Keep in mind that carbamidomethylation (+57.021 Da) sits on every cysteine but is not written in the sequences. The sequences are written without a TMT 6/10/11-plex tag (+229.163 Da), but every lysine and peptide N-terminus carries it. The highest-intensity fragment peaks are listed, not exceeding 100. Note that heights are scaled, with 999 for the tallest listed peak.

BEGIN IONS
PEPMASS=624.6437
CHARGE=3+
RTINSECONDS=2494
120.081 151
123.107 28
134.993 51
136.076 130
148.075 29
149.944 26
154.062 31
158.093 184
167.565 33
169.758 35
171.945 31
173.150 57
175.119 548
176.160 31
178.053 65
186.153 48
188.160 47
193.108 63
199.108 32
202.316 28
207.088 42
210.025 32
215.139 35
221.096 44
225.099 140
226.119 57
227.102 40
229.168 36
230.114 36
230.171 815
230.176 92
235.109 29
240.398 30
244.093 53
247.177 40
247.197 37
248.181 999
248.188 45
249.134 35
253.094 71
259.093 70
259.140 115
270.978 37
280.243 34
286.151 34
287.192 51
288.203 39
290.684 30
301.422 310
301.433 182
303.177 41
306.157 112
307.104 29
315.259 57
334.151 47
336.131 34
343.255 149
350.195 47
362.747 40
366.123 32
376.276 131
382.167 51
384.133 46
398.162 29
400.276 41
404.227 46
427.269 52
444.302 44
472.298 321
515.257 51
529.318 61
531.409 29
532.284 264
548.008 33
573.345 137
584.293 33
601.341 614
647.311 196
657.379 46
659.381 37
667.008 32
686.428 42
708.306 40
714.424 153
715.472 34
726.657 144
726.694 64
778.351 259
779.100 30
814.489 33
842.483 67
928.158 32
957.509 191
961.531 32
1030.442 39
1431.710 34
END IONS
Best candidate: LEELQDHMDQTQR
Reliability: 99%
Modified residues: only the fixed ones
Molecular formula: C74[13C]4H127N22[15N]O28S
Calculated monoisotopic mass: 1870.9046 Da
Precursor error: +2.5 ppm
Intensity explained: 46%
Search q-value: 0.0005
Source protein: Microtubule organization protein AKNA (Akna, Q80VW7)
Location: 638-650
Residues the ladder does not order: none
Fragment matches: 230.171 [tag ion] | 601.341 [b3] | 175.119 [y1] | 472.298 [b2] | 532.284 [y4] | 778.351 [y6] | 647.311 [y5] | 957.509 [b6] | 158.093 [y1-NH3] | 714.424 [b4] | 343.255 [b1] | 573.345 [a3] | 842.483 [b5] | 315.259 [a1] | 515.257 [y4-NH3] | 384.133 [internal DHM] | 404.227 [y3] | 444.302 [a2] | 686.428 [a4] | 303.177 [y2] | 1030.442 [y8] | 286.151 [y2-NH3] | 814.489 [a5]

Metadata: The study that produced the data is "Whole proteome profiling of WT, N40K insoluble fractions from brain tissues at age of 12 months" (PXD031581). This one is from Mus musculus. Sample details: run type: fraction series; material: hippocampus; time: 12 months of age; extract: RIPA-insoluble fraction (8 M urea, 2% SDS); tmt mix: wild type and N40K transgenic; fraction: 32. Digestion: trypsin. Fragmentation was carried out by HCD, with Q Exactive HF as the instrument.